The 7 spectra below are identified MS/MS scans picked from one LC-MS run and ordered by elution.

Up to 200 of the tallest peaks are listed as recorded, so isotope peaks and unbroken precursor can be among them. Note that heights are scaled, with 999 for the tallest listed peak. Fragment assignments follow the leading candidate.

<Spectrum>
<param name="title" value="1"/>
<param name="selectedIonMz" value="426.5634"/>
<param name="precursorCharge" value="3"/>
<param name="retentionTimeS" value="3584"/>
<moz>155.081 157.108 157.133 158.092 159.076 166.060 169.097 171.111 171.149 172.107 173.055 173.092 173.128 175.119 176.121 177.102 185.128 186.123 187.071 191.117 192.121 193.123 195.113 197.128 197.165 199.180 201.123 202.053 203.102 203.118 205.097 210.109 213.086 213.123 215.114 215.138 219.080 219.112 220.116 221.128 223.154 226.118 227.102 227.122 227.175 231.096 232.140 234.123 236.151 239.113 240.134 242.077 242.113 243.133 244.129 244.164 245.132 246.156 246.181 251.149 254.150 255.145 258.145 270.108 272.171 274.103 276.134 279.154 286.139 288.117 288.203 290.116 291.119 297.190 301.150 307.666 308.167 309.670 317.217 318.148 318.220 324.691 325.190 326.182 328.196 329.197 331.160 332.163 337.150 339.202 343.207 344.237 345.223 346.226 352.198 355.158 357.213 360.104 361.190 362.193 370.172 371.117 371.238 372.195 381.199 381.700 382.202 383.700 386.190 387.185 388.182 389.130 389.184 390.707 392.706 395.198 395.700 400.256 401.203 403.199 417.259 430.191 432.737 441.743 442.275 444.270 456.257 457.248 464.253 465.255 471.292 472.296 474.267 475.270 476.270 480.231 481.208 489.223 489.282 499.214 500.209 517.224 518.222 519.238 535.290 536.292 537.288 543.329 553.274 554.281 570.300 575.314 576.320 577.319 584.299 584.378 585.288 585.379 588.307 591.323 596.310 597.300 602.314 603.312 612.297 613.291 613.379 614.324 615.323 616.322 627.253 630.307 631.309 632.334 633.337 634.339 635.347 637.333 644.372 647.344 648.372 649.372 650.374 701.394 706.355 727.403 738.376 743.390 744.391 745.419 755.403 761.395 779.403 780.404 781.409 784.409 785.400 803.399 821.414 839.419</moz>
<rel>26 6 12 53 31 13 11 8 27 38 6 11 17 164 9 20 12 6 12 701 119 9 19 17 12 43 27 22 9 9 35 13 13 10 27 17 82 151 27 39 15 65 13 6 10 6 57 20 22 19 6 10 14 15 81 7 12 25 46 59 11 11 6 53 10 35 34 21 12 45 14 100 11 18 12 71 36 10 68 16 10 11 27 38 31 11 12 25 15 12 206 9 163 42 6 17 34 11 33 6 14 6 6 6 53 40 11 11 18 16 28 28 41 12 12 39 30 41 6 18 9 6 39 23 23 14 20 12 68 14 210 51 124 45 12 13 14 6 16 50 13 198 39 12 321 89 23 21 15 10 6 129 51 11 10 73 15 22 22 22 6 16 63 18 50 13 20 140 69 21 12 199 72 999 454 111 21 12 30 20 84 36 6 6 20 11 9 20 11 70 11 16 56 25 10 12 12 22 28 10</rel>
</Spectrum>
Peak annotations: 226.118: b2-H2O, 227.102: b2-NH3, 227.122: b2-H2O isotope, 244.129: b2, 245.132: b2 isotope, 246.181: y2, 274.103: internal SGE, 290.116: internal AM[Oxidation]A, 291.119: internal AM[Oxidation]A isotope, 317.217: y3, 318.148: internal M[Oxidation]AV, 318.220: y3 isotope, 324.691: y6^2+, 331.160: b3, 332.163: internal IAM[Oxidation], 370.172: b4-H2O, 372.195: b7^2+, 387.185: internal SGEL, 388.182: b4, 389.130: internal DSGE, 389.184: internal AM[Oxidation]AV, 400.256: y4-CH4SO, 403.199: internal IAM[Oxidation]A, 464.253: y4, 465.255: y4 isotope, 471.292: y5-CH4SO, 472.296: y5-CH4SO isotope, 474.267: y9^2+, 499.214: b5-H2O, 517.224: b5, 535.290: y5, 536.292: y5 isotope, 584.378: y6-CH4SO, 585.379: y6-CH4SO isotope, 602.314: a6, 612.297: b6-H2O, 630.307: b6, 631.309: b6 isotope, 648.372: y6, 649.372: y6 isotope, 650.374: y6 2nd isotope, 743.390: b7, 744.391: b7 isotope
Shortlist:
1) KDSGELIAM[Oxidation]AVK [confident, 99%]
PTMs: oxidation on M9; Molecular formula: C54H96N14O19S; Intensity explained: 28%; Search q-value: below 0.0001

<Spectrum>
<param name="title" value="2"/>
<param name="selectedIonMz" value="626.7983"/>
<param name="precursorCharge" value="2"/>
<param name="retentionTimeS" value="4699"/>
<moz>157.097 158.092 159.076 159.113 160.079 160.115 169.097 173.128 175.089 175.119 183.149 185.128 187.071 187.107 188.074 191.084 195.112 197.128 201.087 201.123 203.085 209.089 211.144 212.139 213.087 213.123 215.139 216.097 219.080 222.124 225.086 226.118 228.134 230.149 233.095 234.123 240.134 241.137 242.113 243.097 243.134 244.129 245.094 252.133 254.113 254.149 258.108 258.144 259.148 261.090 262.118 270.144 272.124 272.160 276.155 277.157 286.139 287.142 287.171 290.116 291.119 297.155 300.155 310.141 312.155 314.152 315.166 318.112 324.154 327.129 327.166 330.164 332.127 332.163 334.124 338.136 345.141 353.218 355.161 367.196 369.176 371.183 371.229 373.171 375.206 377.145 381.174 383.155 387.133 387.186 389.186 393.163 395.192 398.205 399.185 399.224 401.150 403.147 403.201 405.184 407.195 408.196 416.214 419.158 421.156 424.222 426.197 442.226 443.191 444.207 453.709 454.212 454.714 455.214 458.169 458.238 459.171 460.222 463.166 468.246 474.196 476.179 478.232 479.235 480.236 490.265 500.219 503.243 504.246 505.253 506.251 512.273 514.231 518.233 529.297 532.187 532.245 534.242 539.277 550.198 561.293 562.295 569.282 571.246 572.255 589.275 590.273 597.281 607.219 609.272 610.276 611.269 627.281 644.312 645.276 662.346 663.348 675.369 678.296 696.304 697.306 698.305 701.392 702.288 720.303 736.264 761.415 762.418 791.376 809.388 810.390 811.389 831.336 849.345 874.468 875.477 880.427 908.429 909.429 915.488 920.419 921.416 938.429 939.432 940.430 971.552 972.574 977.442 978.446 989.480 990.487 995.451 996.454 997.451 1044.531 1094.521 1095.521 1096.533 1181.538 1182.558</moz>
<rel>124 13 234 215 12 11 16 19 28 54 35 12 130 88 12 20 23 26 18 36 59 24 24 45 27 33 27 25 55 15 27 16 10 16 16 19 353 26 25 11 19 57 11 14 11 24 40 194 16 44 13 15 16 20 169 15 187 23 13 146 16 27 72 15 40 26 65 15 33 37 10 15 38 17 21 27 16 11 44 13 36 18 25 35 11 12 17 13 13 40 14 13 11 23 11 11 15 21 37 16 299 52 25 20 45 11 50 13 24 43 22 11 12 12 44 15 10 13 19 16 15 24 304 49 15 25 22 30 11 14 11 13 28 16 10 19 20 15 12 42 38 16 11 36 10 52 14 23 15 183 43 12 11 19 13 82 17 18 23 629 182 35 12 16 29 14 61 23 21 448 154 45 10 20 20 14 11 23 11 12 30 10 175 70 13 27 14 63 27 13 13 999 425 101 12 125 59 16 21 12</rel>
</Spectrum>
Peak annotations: 157.097: internal VG, 159.076: b2, 159.113: internal SV-CO, 160.079: b2 isotope, 160.115: internal SV-CO isotope, 169.097: internal SV-H2O, 173.128: internal IS-CO, 175.089: internal MA-CO, 187.071: internal GE, 187.107: internal SV, 188.074: internal GE isotope, 191.084: internal SM-CO, 201.123: internal IS, 203.085: internal MA, 215.139: internal EI-CO, 219.080: internal SM, 226.118: internal SVG-H2O, 230.149: a3, 233.095: internal ME-CO, 240.134: b3-H2O, 241.137: b3-H2O isotope, 243.134: internal EI, 244.129: internal SVG, 258.144: b3, 259.148: b3 isotope, 261.090: internal ME, 276.155: y2, 277.157: y2 isotope, 286.139: internal VGE, 287.142: internal VGE isotope, 287.171: a4, 290.116: internal SMA, 291.119: internal SMA isotope, 297.155: b4-H2O, 300.155: internal GEI, 312.155: internal EIS-H2O, 314.152: internal ISM-H2O, 315.166: b4, 330.164: internal EIS, 332.127: internal AME, 332.163: internal ISM, 334.124: internal MAM, 373.171: internal SVGE, 387.186: internal GEIS, 389.186: y3-H2O, 399.224: internal VGEI, 403.201: internal ISMA, 407.195: y3, 408.196: y3 isotope, 416.214: a5, 421.156: internal SMAM, 426.197: b5-H2O, 444.207: b5, 460.222: y4-H2O, 463.166: internal MAME, 478.232: y4, 479.235: y4 isotope, 480.236: y4 2nd isotope, 539.277: b6-H2O, 609.272: y5, 610.276: y5 isotope, 678.296: y6-H2O, 696.304: y6, 697.306: y6 isotope, 698.305: y6 2nd isotope, 791.376: y7-H2O, 809.388: y7, 810.390: y7 isotope, 811.389: y7 2nd isotope, 920.419: y8-H2O, 921.416: y8-H2O isotope, 938.429: y8, 939.432: y8 isotope, 940.430: y8 2nd isotope, 977.442: b10, 978.446: b10 isotope, 995.451: y9, 996.454: y9 isotope, 997.451: y9 2nd isotope, 1094.521: y10, 1095.521: y10 isotope, 1096.533: y10 2nd isotope
Shortlist:
1) ASVGEISMAMEK [confident, 99%]
PTMs: none; Molecular formula: C51H89N13O19S2; Intensity explained: 76%; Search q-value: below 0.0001

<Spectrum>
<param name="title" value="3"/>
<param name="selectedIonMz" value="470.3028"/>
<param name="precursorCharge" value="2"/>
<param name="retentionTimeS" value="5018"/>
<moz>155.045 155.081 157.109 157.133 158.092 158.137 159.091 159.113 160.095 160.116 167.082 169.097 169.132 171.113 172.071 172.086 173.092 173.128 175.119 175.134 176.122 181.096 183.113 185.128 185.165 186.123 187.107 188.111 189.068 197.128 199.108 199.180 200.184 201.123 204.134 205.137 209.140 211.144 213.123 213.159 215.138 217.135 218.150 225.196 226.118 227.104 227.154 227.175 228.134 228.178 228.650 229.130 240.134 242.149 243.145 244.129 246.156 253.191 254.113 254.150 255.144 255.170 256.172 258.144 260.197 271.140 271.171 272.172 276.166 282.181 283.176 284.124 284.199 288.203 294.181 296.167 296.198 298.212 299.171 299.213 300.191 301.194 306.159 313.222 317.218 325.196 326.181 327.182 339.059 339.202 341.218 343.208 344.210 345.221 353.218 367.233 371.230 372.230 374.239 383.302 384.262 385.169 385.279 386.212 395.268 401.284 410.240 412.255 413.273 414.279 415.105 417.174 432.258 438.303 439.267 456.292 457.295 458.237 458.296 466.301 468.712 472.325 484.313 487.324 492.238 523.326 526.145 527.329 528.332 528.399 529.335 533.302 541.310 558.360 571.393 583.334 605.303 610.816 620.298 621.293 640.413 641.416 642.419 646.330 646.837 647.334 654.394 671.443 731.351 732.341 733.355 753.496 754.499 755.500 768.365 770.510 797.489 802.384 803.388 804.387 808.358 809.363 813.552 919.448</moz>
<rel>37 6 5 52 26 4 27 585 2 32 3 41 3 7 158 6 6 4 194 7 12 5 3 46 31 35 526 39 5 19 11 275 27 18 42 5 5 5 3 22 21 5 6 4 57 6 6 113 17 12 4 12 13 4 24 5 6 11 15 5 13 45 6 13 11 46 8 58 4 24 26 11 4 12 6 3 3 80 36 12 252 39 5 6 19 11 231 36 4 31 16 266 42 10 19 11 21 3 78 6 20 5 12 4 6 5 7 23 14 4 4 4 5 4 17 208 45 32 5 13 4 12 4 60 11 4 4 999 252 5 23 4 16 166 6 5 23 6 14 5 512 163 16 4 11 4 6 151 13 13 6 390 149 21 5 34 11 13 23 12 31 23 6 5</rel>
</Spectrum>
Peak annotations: 157.109: y1-H2O, 157.133: internal IA-CO, 158.092: y1-NH3, 158.137: internal IA-CO isotope, 159.113: a2, 160.116: a2 isotope, 169.097: b2-H2O, 175.119: y1, 176.122: y1 isotope, 185.128: internal IA, 185.165: internal VL-CO, 187.107: b2, 188.111: b2 isotope, 199.180: internal LI-CO, 200.184: internal LI-CO isotope, 211.144: internal IP, 213.159: internal VL, 227.175: internal LI, 228.178: internal LI isotope, 228.650: y4^2+, 229.130: y2-NH3, 246.156: y2, 282.181: b3-H2O, 298.212: internal LIA, 299.213: internal LIA isotope, 300.191: b3, 301.194: b3 isotope, 325.196: y3-H2O, 326.181: y3-NH3, 327.182: y3-NH3 isotope, 343.208: y3, 344.210: y3 isotope, 353.218: internal AIPA, 385.279: a4, 395.268: b4-H2O, 413.273: b4, 414.279: b4 isotope, 439.267: y4-NH3, 456.292: y4, 457.295: y4 isotope, 458.296: y4 2nd isotope, 466.301: b5-H2O, 484.313: b5, 527.329: y5, 528.332: y5 isotope, 529.335: y5 2nd isotope, 640.413: y6, 641.416: y6 isotope, 642.419: y6 2nd isotope, 753.496: y7, 754.499: y7 isotope, 755.500: y7 2nd isotope
Shortlist:
1) SVLIAIPAR [confident, 99%]
PTMs: none; Molecular formula: C43H78N12O11; Intensity explained: 75%; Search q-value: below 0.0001
Likely co-fragmented peptide: GNVLAIGGLK/2 at m/z 471.29, with 172.071: b2, 260.197: y2, 271.140: b3, 317.218: y3, 374.239: y4, 487.324: y5, 558.360: y6, 671.443: y7, 770.510: y8

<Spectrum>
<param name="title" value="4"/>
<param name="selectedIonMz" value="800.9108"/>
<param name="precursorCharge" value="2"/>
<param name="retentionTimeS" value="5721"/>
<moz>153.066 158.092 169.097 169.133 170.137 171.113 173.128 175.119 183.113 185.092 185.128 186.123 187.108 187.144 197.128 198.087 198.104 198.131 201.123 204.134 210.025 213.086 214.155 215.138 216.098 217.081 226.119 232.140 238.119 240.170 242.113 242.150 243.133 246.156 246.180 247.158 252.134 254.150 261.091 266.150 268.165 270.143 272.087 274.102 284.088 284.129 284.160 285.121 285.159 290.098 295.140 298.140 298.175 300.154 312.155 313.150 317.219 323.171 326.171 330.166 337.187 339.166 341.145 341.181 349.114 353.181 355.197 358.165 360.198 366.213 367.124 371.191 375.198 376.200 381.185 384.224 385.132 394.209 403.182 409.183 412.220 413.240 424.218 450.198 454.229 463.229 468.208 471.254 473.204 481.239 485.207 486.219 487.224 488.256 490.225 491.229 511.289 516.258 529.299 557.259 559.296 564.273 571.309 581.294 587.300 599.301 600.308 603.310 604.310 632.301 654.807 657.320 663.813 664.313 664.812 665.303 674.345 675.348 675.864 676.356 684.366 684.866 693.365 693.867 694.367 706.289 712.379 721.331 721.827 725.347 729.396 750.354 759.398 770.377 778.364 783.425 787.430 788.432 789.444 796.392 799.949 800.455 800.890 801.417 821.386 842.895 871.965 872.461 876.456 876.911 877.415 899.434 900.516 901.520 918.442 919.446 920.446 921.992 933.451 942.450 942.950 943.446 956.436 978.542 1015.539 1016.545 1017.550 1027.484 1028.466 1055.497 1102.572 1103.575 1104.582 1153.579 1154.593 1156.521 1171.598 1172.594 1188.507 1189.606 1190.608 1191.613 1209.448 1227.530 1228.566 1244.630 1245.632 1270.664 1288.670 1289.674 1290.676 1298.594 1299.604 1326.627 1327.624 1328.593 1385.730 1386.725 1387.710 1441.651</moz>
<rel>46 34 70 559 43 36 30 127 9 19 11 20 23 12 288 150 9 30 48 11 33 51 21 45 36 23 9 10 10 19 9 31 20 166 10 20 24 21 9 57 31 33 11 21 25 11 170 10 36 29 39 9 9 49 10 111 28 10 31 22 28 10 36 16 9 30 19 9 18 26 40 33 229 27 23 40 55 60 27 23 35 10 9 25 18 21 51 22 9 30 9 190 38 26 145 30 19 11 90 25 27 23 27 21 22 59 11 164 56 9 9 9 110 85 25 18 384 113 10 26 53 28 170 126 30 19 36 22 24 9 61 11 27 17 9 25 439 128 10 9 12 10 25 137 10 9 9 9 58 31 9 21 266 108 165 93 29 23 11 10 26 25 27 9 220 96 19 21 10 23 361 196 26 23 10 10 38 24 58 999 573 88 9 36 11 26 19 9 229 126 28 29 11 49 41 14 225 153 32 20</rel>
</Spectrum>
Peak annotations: 158.092: y1-NH3, 169.097: internal AP, 169.133: internal PV-CO, 170.137: internal PV-CO isotope, 175.119: y1, 185.128: internal LA, 187.108: internal VS, 197.128: internal PV, 198.087: b3-H2O, 198.131: internal PV isotope, 216.098: b3, 246.156: y2, 247.158: y2 isotope, 266.150: internal PVS-H2O, 268.165: internal APV, 272.087: internal SSD-H2O, 284.160: internal PVS, 290.098: internal SSD, 295.140: b4-H2O, 300.154: internal ALD, 313.150: b4, 355.197: internal SAPV, 371.191: internal PVSS, 375.198: y3, 376.200: y3 isotope, 384.224: a5, 394.209: b5-H2O, 403.182: internal SSDI, 412.220: b5, 413.240: internal DILA, 481.239: b6-H2O, 486.219: internal PVSSD, 487.224: internal PVSSD isotope, 490.225: y4, 491.229: y4 isotope, 599.301: internal PVSSDI, 600.308: internal PVSSDI isotope, 603.310: y5, 604.310: y5 isotope, 657.320: y6-NH3, 674.345: y6, 675.348: y6 isotope, 676.356: y6 2nd isotope, 684.366: y13-H2O^2+, 684.866: y13-H2O^2+ isotope, 693.365: y13^2+, 693.867: y13^2+ isotope, 694.367: y13^2+ 2nd isotope, 787.430: y7, 788.432: y7 isotope, 900.516: y8, 901.520: y8 isotope, 1015.539: y9, 1016.545: y9 isotope, 1017.550: y9 2nd isotope, 1102.572: y10, 1103.575: y10 isotope, 1104.582: y10 2nd isotope, 1171.598: y11-H2O, 1172.594: y11-H2O isotope, 1189.606: y11, 1190.608: y11 isotope, 1191.613: y11 2nd isotope, 1270.664: y12-H2O, 1288.670: y12, 1289.674: y12 isotope, 1290.676: y12 2nd isotope, 1385.730: y13, 1386.725: y13 isotope
Shortlist:
1) GSAPVSSDILALDEAR [confident, 99%]
PTMs: none; Molecular formula: C67H113N19O26; Intensity explained: 72%; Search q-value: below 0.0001
Likely co-fragmented peptide: EGDTLSLEIDPSSHPAWTGGSSR/3 at m/z 800.37, with 564.273: y6, 750.354: y7, 821.386: y8, 918.442: y9, 1055.497: y10, 1441.651: y14

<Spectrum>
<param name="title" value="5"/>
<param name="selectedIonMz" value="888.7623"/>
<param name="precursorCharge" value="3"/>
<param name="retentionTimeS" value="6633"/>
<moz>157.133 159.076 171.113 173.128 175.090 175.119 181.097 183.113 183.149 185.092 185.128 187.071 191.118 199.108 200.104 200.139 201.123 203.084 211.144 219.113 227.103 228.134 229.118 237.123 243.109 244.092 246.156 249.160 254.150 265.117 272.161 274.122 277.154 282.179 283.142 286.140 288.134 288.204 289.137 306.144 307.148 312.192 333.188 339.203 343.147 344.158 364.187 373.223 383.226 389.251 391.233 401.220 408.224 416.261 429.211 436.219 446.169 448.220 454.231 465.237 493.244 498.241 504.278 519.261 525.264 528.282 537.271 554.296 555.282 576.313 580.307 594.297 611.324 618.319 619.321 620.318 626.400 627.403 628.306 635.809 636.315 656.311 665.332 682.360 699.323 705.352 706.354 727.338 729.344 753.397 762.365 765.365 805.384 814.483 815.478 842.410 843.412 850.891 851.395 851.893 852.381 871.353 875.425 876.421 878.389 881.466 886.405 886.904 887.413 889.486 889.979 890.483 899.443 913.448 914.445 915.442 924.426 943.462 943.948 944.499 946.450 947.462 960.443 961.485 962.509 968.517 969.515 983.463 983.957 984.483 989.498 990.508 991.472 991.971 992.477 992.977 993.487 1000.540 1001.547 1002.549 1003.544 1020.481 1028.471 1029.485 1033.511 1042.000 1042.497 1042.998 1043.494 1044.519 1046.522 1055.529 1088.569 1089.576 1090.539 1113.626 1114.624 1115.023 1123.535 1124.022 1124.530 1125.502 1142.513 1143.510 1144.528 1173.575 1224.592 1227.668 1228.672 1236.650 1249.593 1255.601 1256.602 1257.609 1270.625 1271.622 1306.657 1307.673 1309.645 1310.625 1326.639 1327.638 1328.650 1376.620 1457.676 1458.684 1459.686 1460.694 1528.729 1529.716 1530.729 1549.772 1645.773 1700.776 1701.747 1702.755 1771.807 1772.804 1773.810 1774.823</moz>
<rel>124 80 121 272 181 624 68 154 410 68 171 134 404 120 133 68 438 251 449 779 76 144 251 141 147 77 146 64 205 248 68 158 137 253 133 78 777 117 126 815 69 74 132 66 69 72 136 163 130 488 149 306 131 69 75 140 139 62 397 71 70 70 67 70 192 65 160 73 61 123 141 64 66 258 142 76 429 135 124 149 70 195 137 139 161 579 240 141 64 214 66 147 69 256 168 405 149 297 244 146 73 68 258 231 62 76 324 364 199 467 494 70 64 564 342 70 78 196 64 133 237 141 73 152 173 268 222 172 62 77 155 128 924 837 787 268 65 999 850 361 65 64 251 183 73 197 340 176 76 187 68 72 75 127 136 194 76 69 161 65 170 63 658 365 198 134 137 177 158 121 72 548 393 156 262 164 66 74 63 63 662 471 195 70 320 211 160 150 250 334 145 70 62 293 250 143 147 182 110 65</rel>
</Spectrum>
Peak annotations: 159.076: internal AS, 171.113: internal TP-CO, 173.128: internal SL-CO, 175.090: internal AM-CO, 175.119: y1, 181.097: internal TP-H2O, 183.113: internal SL-H2O, 183.149: internal PL-CO, 187.071: internal DA, 191.118: a2, 199.108: internal TP, 200.139: internal LN-CO, 201.123: internal SL, 203.084: internal AM, 211.144: internal PL, 219.113: b2, 228.134: internal LN, 237.123: internal YT-CO, 244.092: internal AGD, 249.160: internal LY-CO, 254.150: internal ASL-H2O, 265.117: internal YT, 272.161: internal ASL, 274.122: internal AMA, 277.154: internal LY, 282.179: internal PLA, 288.134: b3-H2O, 288.204: y2, 289.137: b3-H2O isotope, 306.144: b3, 307.148: b3 isotope, 312.192: internal TPL, 339.203: internal PLAG, 364.187: internal SLY, 383.226: internal TPLA, 389.251: y3, 401.220: b4-H2O, 448.220: y9-H2O^2+, 454.231: internal PLAGD, 465.237: internal SLYT, 504.278: y4, 525.264: internal PLAGDA, 618.319: y6, 619.321: y6 isotope, 628.306: y12^2+, 665.332: b6-H2O, 705.352: y7, 706.354: y7 isotope, 729.344: y14^2+, 842.410: y8, 843.412: y8 isotope, 850.891: y17^2+, 851.395: y17^2+ isotope, 851.893: y17^2+ 2nd isotope, 886.405: y18^2+, 886.904: y18^2+ isotope, 887.413: y18^2+ 2nd isotope, 913.448: y9, 914.445: y9 isotope, 915.442: y9 2nd isotope, 991.472: y20^2+, 991.971: y20^2+ isotope, 992.477: y20^2+ 2nd isotope, 992.977: y20^2+ 3rd isotope, 1028.471: y10, 1042.000: y21^2+, 1042.497: y21^2+ isotope, 1042.998: y21^2+ 2nd isotope, 1043.494: y21^2+ 3rd isotope, 1115.023: y22-NH3^2+, 1123.535: y22^2+, 1125.502: y11-NH3, 1142.513: y11, 1143.510: y11 isotope, 1255.601: y12, 1256.602: y12 isotope, 1257.609: y12 2nd isotope, 1326.639: y13, 1327.638: y13 isotope, 1328.650: y13 2nd isotope, 1457.676: y14, 1458.684: y14 isotope, 1459.686: y14 2nd isotope, 1460.694: y14 3rd isotope, 1528.729: y15, 1700.776: y17, 1771.807: y18, 1772.804: y18 isotope, 1773.810: y18 2nd isotope, 1774.823: y18 3rd isotope
Shortlist:
1) FASLYTPLAGDAMALNDAHSGGDTLR [confident, 99%]
PTMs: none; Molecular formula: C115H178N32O39S; Intensity explained: 59%; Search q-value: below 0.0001
Likely co-fragmented peptide: AIKVGGNYGEVFAQNIGESTPIGLAR/3 at m/z 887.80, with 185.128: b2, 246.156: y2, 416.261: y4, 626.400: y6, 814.483: y8, 989.498: b10, 1000.540: y10, 1088.569: b11, 1113.626: y11, 1227.668: y12

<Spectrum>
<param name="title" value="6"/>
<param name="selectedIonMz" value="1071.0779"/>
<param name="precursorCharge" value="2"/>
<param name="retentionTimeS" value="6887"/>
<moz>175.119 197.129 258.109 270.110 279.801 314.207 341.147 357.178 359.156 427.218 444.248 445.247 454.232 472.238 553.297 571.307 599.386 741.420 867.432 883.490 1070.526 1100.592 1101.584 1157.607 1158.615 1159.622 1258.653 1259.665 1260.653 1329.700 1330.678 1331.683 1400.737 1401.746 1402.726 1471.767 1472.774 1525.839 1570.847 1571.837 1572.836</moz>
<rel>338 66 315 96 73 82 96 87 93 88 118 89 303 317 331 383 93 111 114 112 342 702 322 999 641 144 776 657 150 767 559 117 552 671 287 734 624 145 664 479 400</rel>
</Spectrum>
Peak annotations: 175.119: y1, 197.129: internal PV, 258.109: b3, 314.207: internal TLV, 341.147: b4-H2O, 359.156: b4, 444.248: a5, 454.232: b5-H2O, 472.238: b5, 553.297: b6-H2O, 571.307: b6, 741.420: b8, 883.490: b10, 1100.592: y11, 1157.607: y12, 1158.615: y12 isotope, 1159.622: y12 2nd isotope, 1258.653: y13, 1259.665: y13 isotope, 1329.700: y14, 1400.737: y15, 1401.746: y15 isotope, 1471.767: y16, 1472.774: y16 isotope, 1570.847: y17, 1571.837: y17 isotope, 1572.836: y17 2nd isotope
Shortlist:
1) AGETLVVAAATGPVGSMVGQVAR [fairly confident, 90%]
PTMs: none; Molecular formula: C91H157N27O30S; Intensity explained: 82%; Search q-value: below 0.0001

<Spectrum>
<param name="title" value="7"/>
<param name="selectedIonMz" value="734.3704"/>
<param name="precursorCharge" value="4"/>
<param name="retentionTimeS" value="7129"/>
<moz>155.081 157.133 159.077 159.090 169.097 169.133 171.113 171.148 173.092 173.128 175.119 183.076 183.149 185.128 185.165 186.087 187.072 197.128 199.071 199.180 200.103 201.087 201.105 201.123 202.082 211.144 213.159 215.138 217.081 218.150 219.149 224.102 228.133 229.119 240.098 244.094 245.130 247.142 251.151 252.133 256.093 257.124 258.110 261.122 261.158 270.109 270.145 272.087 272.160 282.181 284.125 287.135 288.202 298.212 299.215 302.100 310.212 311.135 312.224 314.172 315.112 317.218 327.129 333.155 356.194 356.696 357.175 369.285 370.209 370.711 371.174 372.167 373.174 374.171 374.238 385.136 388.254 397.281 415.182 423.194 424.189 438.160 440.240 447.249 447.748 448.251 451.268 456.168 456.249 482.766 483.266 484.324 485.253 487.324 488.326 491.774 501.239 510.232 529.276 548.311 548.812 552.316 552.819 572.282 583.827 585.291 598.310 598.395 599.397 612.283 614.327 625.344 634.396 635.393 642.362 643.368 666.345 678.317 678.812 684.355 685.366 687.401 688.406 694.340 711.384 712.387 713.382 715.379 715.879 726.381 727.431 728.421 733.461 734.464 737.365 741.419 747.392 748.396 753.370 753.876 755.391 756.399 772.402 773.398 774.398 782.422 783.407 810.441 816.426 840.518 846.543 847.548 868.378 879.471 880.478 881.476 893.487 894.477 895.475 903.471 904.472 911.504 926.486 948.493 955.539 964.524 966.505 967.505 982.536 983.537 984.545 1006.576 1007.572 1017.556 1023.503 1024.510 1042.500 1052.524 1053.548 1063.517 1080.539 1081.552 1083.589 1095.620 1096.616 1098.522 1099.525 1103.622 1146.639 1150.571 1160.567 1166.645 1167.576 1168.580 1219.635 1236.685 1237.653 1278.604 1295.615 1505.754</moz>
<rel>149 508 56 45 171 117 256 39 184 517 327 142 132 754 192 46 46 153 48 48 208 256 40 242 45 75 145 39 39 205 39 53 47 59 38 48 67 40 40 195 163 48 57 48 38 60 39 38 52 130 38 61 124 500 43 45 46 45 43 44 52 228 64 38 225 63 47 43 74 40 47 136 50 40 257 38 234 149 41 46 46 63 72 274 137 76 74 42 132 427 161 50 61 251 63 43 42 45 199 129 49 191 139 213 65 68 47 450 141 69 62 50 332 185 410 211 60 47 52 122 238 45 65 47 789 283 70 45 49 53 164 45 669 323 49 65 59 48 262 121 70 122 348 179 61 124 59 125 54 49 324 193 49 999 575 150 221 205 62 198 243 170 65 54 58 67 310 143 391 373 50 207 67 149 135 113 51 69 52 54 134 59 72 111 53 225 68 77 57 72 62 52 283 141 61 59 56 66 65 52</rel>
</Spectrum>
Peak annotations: 175.119: y1, 183.149: a2, 211.144: b2, 252.133: internal PAT-H2O, 270.145: internal PAT, 287.135: internal SAQ, 288.202: y2, 310.212: b3, 314.172: internal LAE, 333.155: internal FGQ, 356.194: y5^2+, 356.696: y5^2+ isotope, 424.189: internal PYY, 440.240: y7^2+, 451.268: y3, 529.276: internal PVFGQ, 614.327: y4, 625.344: b6-NH3, 642.362: b6, 643.368: b6 isotope, 711.384: y5, 712.387: y5 isotope, 782.422: y6, 810.441: b8, 879.471: y7, 880.478: y7 isotope, 881.476: y7 2nd isotope, 893.487: b9-H2O, 894.477: b9-NH3, 895.475: b9-NH3 isotope, 911.504: b9, 948.493: y8-H2O, 964.524: b10-H2O, 966.505: y8, 967.505: y8 isotope, 982.536: b10, 983.537: b10 isotope, 984.545: b10 2nd isotope, 1063.517: y9-NH3, 1080.539: y9, 1095.620: b11, 1096.616: b11 isotope, 1098.522: y21^2+, 1166.645: b12, 1167.576: y10, 1168.580: y10 isotope, 1278.604: y11-NH3
Shortlist:
1) LPVFGQPATALAEADSAQSNSPAPYYLR [confident, 99%]
PTMs: none; Molecular formula: C132H200N34O42; Intensity explained: 32%; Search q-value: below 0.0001
Likely co-fragmented peptide: VAEGLDVAVAQGALSEAEVGALK/3 at m/z 733.06, with 171.113: b2, 357.175: b4, 388.254: y4, 487.324: y5, 585.291: b6, 684.355: b7, 687.401: y7, 755.391: b8, 903.471: y9

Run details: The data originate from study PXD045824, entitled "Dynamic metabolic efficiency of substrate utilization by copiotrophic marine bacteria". Species in the dataset: Alteromonas macleodii and Ruegeria pomeroyi DSS-3. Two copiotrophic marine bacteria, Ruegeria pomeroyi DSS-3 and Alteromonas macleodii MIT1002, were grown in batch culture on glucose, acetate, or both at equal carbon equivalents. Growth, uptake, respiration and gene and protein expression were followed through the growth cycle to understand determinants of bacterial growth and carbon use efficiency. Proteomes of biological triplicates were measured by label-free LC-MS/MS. Recorded for this sample: strain: DSS-3; material: cells; medium: acetate. Digestion protease: trypsin. Instrument used: Orbitrap Fusion.